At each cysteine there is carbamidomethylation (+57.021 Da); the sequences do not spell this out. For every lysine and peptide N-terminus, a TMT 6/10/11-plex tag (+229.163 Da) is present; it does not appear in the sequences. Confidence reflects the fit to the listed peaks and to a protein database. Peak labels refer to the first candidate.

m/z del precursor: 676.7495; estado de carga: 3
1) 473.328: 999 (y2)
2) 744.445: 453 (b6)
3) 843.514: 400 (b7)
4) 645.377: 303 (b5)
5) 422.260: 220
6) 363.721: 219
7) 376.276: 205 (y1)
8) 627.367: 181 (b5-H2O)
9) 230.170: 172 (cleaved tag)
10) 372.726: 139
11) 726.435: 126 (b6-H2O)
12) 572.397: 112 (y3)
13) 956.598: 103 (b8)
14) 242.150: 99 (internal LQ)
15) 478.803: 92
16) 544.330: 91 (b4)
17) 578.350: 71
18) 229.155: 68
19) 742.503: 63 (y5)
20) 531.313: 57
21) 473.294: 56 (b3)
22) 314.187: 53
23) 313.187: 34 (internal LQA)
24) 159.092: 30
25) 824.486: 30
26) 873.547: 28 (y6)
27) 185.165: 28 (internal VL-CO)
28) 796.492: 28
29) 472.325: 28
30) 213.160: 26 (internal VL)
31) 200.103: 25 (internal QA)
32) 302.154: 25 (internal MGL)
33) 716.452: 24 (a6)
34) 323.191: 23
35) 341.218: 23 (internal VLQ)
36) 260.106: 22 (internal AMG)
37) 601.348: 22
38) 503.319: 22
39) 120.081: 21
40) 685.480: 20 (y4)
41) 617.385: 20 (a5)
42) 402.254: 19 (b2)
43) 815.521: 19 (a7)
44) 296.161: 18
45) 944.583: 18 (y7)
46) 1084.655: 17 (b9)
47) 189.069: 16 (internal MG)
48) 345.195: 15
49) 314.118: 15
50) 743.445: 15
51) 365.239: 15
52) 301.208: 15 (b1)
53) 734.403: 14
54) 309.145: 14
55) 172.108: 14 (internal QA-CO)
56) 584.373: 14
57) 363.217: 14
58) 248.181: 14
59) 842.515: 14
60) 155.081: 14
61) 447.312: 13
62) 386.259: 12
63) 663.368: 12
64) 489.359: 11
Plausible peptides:
* ATAATVVLQAMGLVPK, 99%
Modified residues: only the fixed ones; Molecular formula: C86[13C]8H164N20[15N]2O24S; Calculated mass: 2027.2219 Da; Precursor error: +2.4 ppm; Bond coverage: 15 of 15; Measured neutral mass: 2027.227 Da; Order taken from the database: none

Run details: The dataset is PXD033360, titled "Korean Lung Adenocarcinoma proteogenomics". Organism: Homo sapiens. Sample conditions: material: lung tissue; clinical group: never-smoker lung adenocarcinoma without EGFR or ALK alteration; extract: tryptic peptides, high-pH reversed-phase fraction, global proteome; fraction: 20. Protein digestion was performed with trypsin. Instrument: Q Exactive, HCD.